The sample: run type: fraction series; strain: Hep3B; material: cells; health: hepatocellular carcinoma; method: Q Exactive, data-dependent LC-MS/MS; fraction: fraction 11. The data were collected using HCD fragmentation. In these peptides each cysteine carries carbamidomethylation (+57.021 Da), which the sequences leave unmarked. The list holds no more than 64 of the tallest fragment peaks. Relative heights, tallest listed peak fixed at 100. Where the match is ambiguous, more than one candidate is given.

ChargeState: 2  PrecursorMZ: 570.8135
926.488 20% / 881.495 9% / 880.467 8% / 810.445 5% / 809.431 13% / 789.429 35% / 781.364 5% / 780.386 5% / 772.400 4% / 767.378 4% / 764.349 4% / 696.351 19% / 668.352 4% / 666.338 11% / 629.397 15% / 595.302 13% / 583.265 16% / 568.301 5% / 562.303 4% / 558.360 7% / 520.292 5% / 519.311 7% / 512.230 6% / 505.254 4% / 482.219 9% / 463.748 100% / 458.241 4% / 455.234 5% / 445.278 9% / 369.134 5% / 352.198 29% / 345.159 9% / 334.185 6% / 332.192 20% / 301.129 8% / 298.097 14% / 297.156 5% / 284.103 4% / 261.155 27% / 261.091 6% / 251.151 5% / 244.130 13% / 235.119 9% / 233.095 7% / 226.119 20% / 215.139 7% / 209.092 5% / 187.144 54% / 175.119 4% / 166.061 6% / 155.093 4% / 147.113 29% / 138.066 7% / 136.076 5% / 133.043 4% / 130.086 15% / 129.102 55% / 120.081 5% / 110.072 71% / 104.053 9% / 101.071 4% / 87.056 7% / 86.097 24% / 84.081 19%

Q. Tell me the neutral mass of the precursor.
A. A neutral mass of 1139.612 Da follows from (m/z − 1.00728) × 2.

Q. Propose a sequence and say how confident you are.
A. TLHCALLANK
Confidence in the match: 99%
Next best: none close

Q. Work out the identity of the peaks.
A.
147.113  y(1)
261.155  y(2)
332.192  y(3)
445.278  y(4)
558.360  y(5)
629.397  y(6)
789.429  y(7)
926.488  y(8)
463.748  y(8)^2
520.292  y(9)^2
215.139  b(2)
352.198  b(3)
512.230  b(4)
583.265  b(5)
696.351  b(6)
809.431  b(7)
880.467  b(8)
129.102  y(1)-18
130.086  y(1)-17
244.130  y(2)-17
772.400  y(7)-17
455.234  y(8)-17^2
334.185  b(3)-18
187.144  a(2)
668.352  a(6)
562.303  p-17^2
251.151  internal LH
298.097  internal HC
345.159  internal CAL
369.134  internal HCA
458.241  internal CALL
482.219  internal LHCA
84.081  Imm-K-17
86.097  Imm-L/I
87.056  Imm-N
110.072  Imm-H
133.043  Imm-C(cam)

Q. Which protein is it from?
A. Leucine-rich PPR motif-containing protein, mitochondrial (LRPPRC, P42704), residues 410 to 419.

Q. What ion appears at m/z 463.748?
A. What appears at m/z 463.748 is y(8)^2, namely the last 8 residues (HCALLANK), charge 2+.